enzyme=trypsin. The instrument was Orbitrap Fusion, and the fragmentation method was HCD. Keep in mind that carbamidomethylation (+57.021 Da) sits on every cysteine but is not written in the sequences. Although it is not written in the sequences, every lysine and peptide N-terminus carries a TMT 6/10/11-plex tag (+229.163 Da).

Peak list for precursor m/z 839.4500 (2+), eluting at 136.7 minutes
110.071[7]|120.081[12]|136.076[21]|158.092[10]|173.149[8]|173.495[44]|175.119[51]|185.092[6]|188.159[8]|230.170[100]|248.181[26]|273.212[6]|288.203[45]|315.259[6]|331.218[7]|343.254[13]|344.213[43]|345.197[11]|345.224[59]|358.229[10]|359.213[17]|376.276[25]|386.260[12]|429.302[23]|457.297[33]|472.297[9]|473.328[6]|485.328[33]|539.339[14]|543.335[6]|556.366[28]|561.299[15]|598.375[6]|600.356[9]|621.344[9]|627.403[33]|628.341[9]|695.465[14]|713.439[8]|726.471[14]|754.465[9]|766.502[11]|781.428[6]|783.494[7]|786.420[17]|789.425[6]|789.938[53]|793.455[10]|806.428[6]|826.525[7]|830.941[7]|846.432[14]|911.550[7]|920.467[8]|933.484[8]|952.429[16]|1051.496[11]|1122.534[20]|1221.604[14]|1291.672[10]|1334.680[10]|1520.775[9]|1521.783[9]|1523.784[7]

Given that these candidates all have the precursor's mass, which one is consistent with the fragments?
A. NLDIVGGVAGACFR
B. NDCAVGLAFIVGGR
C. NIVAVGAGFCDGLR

C - NIVAVGAGFCDGLR. Matching b and y ions: 5 for A, 3 for B and 15 for C.

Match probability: 99%
Marked peaks:
cleaved tag: 230.17
y(3): 345.22
y(1): 175.12
y(2): 288.20
b(1): 344.21
b(4): 627.40
b(2): 457.30
b(3): 556.37
a(2): 429.30
y(11): 1122.53
y(9): 952.43
y(12): 1221.60
b(5): 726.47
b(3)-NH3: 539.34
Imm-F: 120.08
y(10): 1051.50
y(1)-NH3: 158.09
y(13): 1334.68
prec-NH3++: 830.94
b(8): 911.55
b(6): 783.49